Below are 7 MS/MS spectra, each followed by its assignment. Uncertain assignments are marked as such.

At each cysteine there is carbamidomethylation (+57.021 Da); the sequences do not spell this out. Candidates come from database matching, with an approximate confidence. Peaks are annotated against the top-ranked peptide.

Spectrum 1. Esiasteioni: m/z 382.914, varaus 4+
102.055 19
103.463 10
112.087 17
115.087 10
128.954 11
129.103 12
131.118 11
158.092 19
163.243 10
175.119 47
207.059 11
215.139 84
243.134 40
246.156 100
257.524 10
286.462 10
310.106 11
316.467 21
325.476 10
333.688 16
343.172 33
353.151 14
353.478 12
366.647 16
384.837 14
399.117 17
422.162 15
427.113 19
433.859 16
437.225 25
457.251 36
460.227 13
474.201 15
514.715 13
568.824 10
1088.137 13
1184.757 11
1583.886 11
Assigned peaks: none
Leading candidate: none found

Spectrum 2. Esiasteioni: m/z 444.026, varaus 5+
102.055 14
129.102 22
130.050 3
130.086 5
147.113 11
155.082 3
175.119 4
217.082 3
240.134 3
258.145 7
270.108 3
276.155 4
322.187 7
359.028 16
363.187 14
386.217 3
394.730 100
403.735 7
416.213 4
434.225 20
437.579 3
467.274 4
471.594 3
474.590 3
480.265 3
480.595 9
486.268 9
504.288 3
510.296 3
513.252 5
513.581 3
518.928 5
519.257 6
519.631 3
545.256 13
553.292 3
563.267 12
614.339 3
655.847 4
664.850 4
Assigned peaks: none
Leading candidate: unidentified

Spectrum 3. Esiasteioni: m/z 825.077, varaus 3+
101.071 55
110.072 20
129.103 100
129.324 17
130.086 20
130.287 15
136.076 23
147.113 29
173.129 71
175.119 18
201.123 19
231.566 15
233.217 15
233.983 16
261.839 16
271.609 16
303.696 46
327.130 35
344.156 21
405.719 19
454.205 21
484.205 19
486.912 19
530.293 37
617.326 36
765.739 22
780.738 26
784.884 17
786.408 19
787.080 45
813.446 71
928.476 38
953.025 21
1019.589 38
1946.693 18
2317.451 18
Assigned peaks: none
Leading candidate: no confident match

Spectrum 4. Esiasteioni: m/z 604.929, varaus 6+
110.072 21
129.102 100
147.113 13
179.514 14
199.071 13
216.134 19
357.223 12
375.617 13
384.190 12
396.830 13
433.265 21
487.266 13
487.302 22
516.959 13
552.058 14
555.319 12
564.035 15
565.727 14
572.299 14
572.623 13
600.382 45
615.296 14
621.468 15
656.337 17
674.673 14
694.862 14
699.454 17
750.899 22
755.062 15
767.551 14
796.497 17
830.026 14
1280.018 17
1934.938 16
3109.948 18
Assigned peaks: none
Leading candidate: no peptide assigned

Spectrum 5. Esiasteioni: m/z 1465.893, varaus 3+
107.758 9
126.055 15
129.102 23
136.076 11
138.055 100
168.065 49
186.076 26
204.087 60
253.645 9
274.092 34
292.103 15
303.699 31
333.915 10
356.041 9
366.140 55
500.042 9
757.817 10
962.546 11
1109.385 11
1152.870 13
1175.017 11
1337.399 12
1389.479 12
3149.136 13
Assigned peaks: none
Leading candidate: no peptide assigned

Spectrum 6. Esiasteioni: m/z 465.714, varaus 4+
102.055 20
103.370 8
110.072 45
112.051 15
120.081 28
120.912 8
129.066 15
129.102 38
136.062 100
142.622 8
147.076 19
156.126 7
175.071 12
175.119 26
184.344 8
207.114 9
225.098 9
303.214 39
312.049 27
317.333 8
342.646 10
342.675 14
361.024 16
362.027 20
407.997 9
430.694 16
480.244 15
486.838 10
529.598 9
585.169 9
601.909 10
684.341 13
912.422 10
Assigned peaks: none
Leading candidate: no peptide assigned

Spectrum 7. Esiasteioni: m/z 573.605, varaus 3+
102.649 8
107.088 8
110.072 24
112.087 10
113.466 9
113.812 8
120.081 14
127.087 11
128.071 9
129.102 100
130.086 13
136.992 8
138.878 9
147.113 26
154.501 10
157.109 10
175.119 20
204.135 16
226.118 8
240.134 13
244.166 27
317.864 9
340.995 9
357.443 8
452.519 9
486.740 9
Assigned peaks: none
Leading candidate: unidentified

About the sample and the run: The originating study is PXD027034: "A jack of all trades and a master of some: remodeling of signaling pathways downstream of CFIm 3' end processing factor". This one is from Homo sapiens. These spectra were measured on Q Exactive HF.